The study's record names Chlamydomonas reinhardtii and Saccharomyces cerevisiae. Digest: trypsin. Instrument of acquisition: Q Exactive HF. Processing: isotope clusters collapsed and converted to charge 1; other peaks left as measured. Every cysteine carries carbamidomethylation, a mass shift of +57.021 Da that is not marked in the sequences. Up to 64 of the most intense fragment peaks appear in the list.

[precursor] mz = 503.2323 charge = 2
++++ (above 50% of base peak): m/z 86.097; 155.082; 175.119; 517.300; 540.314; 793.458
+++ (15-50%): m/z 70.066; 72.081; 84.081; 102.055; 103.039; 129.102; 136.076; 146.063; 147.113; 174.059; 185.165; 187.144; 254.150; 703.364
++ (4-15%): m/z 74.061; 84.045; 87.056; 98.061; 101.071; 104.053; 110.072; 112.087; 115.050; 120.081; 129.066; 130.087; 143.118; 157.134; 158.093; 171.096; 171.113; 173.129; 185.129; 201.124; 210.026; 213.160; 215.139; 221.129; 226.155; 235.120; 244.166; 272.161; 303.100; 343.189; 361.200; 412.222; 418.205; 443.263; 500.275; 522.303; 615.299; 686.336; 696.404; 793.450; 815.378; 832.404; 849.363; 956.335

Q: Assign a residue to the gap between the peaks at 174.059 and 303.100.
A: The gap amounts to 129.041; the matching residue is glutamate (E) at residue mass 129.043.

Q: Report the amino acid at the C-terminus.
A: Arginine, symbol R.

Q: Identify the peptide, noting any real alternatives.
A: {"(ac)-MEADWRR": "95%"}

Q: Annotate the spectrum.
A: 84.045 is immonium E-H2O, 102.055 is immonium E, 104.053 is immonium M, 112.087 is immonium R-NH3, 146.063 is a1, 158.093 is y1-NH3, 174.059 is b1, 175.119 is y1, 303.100 is b2, 500.275 is y3-NH3, 517.300 is y3, 615.299 is y4-NH3, 686.336 is y5-NH3, 703.364 is y5, 815.378 is y6-NH3, 832.404 is y6

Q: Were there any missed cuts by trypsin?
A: Yes; the enzyme missed 1, after R6.